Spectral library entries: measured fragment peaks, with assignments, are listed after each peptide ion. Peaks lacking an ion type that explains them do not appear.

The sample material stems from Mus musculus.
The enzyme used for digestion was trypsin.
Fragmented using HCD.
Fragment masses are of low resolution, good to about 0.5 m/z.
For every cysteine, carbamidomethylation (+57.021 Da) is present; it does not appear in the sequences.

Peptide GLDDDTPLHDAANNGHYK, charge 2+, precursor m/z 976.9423
x 892.17; ab 100; ann y16++
x 719.52; ab 78; ann y13++
x 968.23; ab 63; ann prec-H2O++
x 834.52; ab 57; ann y15++
x 874.32; ab 47; ann y8
x 776.98; ab 44; ann y14++
x 875.25; ab 34; ann y8 13C
x 504.22; ab 33; ann y4
x 669.30; ab 31; ann y12++
x 563.78; ab 31; ann y10++
x 110.12; ab 25; ann imm H
x 310.22; ab 22; ann y2
x 617.16; ab 20; ann b6
x 447.15; ab 19; ann y3
x 825.56; ab 17; ann y15-H2O++
x 827.36; ab 15; ann b8
x 129.14; ab 15; ann y1-H2O
x 732.17; ab 14; ann y6
x 714.45; ab 13; ann b7 or y6-H2O
Certainty: near certain